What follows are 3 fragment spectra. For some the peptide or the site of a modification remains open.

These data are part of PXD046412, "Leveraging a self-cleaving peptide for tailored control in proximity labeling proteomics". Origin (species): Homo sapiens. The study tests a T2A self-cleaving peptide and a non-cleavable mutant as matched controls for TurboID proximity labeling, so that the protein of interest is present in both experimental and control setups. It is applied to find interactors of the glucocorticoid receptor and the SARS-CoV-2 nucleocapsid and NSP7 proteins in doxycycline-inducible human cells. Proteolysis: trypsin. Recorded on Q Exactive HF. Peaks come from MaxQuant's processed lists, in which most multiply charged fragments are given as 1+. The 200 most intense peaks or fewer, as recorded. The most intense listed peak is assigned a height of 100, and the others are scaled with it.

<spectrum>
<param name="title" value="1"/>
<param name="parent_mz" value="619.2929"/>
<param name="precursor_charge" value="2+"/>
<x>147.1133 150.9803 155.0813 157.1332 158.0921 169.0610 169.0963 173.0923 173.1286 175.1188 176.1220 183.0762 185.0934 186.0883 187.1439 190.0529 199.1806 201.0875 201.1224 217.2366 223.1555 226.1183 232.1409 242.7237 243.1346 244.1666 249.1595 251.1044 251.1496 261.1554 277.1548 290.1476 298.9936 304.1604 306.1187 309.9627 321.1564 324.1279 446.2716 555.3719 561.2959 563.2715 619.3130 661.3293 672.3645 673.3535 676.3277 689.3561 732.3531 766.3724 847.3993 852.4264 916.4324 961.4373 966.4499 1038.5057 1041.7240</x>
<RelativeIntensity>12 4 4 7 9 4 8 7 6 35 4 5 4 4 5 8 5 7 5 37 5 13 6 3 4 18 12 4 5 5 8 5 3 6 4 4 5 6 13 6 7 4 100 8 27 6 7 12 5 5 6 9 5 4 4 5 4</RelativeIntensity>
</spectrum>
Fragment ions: 175.12 (y1); 232.14 (y2); 446.27 (y4); 561.30 (y5); 689.36 (y6); 852.43 (y7); 966.45 (y8); 201.09 (b2); 158.09 (y1-17); 183.08 (b2-18); 173.09 (a2); 176.12 (y1 isotope)
Top candidate: EAANYQDTIGR
How sure: 99%
Alternative assignments: -

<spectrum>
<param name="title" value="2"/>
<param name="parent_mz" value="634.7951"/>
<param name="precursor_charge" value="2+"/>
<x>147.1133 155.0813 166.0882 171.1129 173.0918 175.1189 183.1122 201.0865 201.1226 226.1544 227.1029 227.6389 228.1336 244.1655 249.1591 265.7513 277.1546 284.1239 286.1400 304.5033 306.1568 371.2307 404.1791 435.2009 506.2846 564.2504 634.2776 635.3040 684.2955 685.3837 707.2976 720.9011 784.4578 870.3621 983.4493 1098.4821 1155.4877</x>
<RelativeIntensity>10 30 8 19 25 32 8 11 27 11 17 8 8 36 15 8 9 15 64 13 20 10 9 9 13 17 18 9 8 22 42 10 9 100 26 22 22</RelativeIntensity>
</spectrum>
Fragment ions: 175.12 (y1); 306.16 (y2); 435.20 (y3); 564.25 (y4); 707.30 (y5); 870.36 (y6); 983.45 (y7); 1098.48 (y8); 1155.49 (y9); 171.11 (b2); 286.14 (b3); 249.16 (internal-LY-28); 277.15 (internal-LY)
Top candidate: LGDLYE[Methyl]EEMR
How sure: 85%
Alternative assignments: LGDLYEE[Methyl]EMR - 5%

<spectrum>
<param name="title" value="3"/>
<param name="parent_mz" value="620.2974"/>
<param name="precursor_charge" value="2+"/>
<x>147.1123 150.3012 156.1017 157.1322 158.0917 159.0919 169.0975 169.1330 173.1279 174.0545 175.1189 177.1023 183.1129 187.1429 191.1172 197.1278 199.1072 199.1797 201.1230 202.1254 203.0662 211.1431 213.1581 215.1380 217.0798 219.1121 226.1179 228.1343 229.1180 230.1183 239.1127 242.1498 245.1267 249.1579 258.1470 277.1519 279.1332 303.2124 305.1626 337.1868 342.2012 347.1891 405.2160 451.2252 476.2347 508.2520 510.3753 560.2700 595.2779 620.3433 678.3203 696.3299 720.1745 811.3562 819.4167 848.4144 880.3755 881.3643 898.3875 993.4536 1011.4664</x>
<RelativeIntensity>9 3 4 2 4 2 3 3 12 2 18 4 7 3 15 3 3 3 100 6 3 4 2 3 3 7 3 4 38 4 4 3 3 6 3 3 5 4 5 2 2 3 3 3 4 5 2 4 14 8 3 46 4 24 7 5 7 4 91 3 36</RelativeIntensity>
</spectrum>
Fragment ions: no assignments
Top candidate: no peptide assigned